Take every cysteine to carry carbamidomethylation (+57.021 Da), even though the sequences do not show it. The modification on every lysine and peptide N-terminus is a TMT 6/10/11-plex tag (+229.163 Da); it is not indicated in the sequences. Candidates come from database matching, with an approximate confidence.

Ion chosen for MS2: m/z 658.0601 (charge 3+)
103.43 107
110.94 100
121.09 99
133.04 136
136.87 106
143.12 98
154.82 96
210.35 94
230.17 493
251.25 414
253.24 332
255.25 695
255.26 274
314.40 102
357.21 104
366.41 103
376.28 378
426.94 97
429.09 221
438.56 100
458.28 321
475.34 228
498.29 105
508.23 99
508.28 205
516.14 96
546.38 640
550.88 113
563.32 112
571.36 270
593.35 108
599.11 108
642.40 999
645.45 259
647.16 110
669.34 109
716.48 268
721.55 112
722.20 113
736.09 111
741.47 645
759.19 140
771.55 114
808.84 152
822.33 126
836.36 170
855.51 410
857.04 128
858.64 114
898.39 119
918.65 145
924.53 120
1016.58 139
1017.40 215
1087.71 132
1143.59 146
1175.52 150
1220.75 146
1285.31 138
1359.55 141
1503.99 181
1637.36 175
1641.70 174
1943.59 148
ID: LDLAVNCAGIAVAVK, probability 0.99
Modified residues: only the fixed ones | Elemental formula: C82[13C]8H156N20[15N]2O24S | Mass error: -0.4 ppm | Explained intensity: 40% | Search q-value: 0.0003 | Protein: 3-hydroxyacyl-CoA dehydrogenase type-2 (A0A3Q2DZR4) | Stretches of unproven order: L1-D2, C7-G9
Peak assignments:
103.43 107 ?
110.94 100 ?
121.09 99 ?
133.04 136 Imm-C(cam)
136.87 106 ?
143.12 98 ?
154.82 96 ?
210.35 94 ?
230.17 493 intact tag
251.25 414 ?
253.24 332 ?
255.25 695 ?
255.26 274 ?
314.40 102 ?
357.21 104 ?
366.41 103 ?
376.28 378 y(1)
426.94 97 ?
429.09 221 ?
438.56 100 ?
458.28 321 b(2)
475.34 228 y(2)
498.29 105 ?
508.23 99 ?
508.28 205 ?
516.14 96 ?
546.38 640 y(3)
550.88 113 ?
563.32 112 ?
571.36 270 b(3)
593.35 108 ?
599.11 108 ?
642.40 999 b(4)
645.45 259 y(4)
647.16 110 ?
669.34 109 ?
716.48 268 y(5)
721.55 112 ?
722.20 113 ?
736.09 111 ?
741.47 645 b(5)
759.19 140 ?
771.55 114 ?
808.84 152 ?
822.33 126 ?
836.36 170 ?
855.51 410 b(6)
857.04 128 ?
858.64 114 ?
898.39 119 ?
918.65 145 ?
924.53 120 ?
1016.58 139 ?
1017.40 215 ?
1087.71 132 ?
1143.59 146 b(9)
1175.52 150 ?
1220.75 146 ?
1285.31 138 ?
1359.55 141 ?
1503.99 181 ?
1637.36 175 ?
1641.70 174 ?
1943.59 148 ?

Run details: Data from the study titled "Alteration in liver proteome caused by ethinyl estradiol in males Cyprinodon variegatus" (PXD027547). The material is from Cyprinodon variegatus. Sample details: run type: fraction series; material: liver; sex: male; TMT mix: 5 ethinyl estradiol 100 ng/L pools and 5 solvent control (DMSO) pools; time: 7 days exposure. Digested with trypsin. Measurements were performed with LTQ Orbitrap Elite as the instrument.